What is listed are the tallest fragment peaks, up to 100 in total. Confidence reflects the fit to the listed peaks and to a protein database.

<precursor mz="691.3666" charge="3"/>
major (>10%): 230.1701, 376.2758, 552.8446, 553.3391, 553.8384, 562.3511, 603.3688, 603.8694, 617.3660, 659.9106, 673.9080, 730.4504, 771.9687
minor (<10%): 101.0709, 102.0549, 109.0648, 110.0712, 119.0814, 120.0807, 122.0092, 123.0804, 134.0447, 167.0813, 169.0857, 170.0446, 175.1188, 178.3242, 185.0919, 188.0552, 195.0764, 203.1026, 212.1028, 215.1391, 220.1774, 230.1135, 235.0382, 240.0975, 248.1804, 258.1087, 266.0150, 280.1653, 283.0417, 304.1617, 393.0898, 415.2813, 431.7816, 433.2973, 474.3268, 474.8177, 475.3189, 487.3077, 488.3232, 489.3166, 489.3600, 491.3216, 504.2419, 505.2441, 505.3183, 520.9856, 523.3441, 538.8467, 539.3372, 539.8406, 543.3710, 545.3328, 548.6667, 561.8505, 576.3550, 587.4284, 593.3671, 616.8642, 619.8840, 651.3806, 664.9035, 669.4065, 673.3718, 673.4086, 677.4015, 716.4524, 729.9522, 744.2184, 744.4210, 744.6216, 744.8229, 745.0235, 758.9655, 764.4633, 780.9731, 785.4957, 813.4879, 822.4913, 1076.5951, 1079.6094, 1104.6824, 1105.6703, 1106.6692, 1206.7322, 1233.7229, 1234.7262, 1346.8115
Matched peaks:
617.37  b6++
673.91  b7++
730.45  b8++
771.97  b9-H2O++
552.84  b5++
230.17  cleaved tag
120.08  Imm-F
488.32  b4++
283.04  y2
230.11  internal-TQ
1234.73  b6 13C
393.09  y3-H2O
1233.72  b6
780.97  b9++
431.78  b3++
134.04  y1
185.09  internal-TT-H2O
101.07  Imm-Q
1104.68  b5
1346.81  b7
203.10  internal-TT
102.05  Imm-E
215.14  internal-LT
212.10  internal-TQ-H2O
822.49  b10-H2O++
664.90  b7-H2O++
587.43  b1
Match: [+229.1629]-K[+229.1629]QFLEELLTTQC[+45.9877]D - 0.99
PTMs: a TMT 6/10/11-plex tag on the N-terminus, a TMT 6/10/11-plex tag on K1 and methylthio (MMTS) blocking on C12; Theoretical neutral mass: 2071.0735 Da; Error: +2.1 ppm; Cleavages seen: 10 of 12; Precursor neutral mass: 2071.078 Da; Cleavage: one end was not made by the enzyme; Order not shown by the fragments: Q2-F3, T10-Q11

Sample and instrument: The sample under study is from Mus musculus. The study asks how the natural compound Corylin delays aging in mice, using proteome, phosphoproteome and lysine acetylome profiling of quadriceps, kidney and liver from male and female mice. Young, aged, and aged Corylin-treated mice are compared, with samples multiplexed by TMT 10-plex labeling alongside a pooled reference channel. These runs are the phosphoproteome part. Protease for the digest: trypsin. Acquisition instrument: Orbitrap Fusion Lumos.